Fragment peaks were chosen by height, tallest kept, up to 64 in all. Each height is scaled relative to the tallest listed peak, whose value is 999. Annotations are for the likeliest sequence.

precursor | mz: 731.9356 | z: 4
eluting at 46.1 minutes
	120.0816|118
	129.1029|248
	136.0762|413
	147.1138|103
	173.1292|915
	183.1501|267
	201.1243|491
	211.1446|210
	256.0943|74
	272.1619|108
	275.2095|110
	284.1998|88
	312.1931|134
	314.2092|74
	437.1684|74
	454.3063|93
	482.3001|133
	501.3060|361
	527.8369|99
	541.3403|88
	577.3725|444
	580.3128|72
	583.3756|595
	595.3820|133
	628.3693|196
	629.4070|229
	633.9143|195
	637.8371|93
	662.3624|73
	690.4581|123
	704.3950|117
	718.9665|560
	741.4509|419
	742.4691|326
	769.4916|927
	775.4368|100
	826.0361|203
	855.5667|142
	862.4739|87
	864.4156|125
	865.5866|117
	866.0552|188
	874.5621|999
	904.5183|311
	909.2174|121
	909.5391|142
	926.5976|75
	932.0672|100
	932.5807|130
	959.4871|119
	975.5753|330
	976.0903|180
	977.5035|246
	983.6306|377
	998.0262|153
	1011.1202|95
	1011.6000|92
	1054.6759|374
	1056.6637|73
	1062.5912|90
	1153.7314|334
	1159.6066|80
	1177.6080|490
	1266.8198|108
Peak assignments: 129.1029: y1-H2O, 136.0762: Imm-Y, 147.1138: y1, 173.1292: a2, 183.1501: internal PL-CO, 201.1243: b2, 211.1446: internal PL, 272.1619: internal LTG, 275.2095: y2, 284.1998: internal GLI, 312.1931: internal PLT, 314.2092: b3, 437.1684: internal YASD, 482.3001: internal PLTGL, 501.3060: y4, 527.8369: y10²⁺, 577.3725: y11²⁺, 580.3128: b11-H2O²⁺, 583.3756: y17³⁺, 595.3820: internal PLTGLI, 628.3693: b6, 629.4070: y5, 633.9143: y12²⁺, 637.8371: b12²⁺, 690.4581: y13²⁺, 718.9665: y14²⁺, 741.4509: b7, 769.4916: y15²⁺, 826.0361: y16²⁺, 855.5667: y7, 866.0552: y17-NH3²⁺, 874.5621: y17²⁺, 904.5183: b8, 926.5976: y8, 932.0672: y18²⁺, 975.5753: precursor³⁺, 983.6306: y9, 1011.1202: y20²⁺, 1054.6759: y10, 1062.5912: b10, 1153.7314: y11, 1159.6066: b11-H2O, 1177.6080: b11, 1266.8198: y12
Candidate: SLLDKALYASDPLTGLIVAGALIKPEKK
Match probability: 0.99
Precursor error: +4.6 ppm
Share of listed intensity explained: 82%
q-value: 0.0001
Order not fixed by the main ion series: S1-L2, D4-A6, A9-S10, P25-E26

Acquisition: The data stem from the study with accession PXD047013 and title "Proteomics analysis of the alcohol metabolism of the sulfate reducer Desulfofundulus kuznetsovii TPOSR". Taxonomy: Desulfofundulus sp. TPOSR. Recorded for this sample: strain: TPOSR (DSM 110707); genome: GCF_011393055.1; material: cells; treatment: lactate (20 mM) as electron donor; time: mid-exponential phase. Digestion of the proteins employed trypsin. Instrument used: Orbitrap Exploris 480. Fragmentation used: HCD.